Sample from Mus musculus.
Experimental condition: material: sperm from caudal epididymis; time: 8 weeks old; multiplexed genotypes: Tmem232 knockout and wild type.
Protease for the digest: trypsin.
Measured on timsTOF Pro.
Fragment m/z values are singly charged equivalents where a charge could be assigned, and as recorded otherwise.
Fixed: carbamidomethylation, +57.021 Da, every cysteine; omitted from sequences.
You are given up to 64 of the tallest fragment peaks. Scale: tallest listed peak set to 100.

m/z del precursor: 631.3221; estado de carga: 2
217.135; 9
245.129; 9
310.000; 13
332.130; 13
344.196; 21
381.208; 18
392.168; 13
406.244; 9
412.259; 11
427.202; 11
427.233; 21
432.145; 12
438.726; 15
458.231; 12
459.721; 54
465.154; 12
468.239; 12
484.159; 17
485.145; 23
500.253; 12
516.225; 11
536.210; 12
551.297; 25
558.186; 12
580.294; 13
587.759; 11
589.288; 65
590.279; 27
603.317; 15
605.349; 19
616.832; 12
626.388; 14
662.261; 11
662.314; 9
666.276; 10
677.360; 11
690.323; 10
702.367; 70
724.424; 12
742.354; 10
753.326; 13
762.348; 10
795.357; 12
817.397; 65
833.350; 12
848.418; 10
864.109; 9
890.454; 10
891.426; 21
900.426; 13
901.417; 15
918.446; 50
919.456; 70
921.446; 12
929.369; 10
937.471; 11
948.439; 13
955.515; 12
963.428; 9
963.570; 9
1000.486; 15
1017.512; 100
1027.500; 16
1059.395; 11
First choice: MIVTDIYNHR
Probability: 99%
Calculated mass: 1260.6285 Da
Precursor error: +0.9 ppm
Organism: Mus musculus
Precursor neutral mass: 1260.630 Da
Order not fixed by the main ion series: M1-I2, Y7-R10
Fragment annotation:
589.29: y4
702.37: y5
817.40: y6
918.45: y7
459.72: y7^2
1017.51: y8
245.13: b2
344.20: b3
900.43: y7-H2O
901.42: y7-NH3
1000.49: y8-NH3
500.25: y8-H2O^2
427.23: b4-H2O
217.14: a2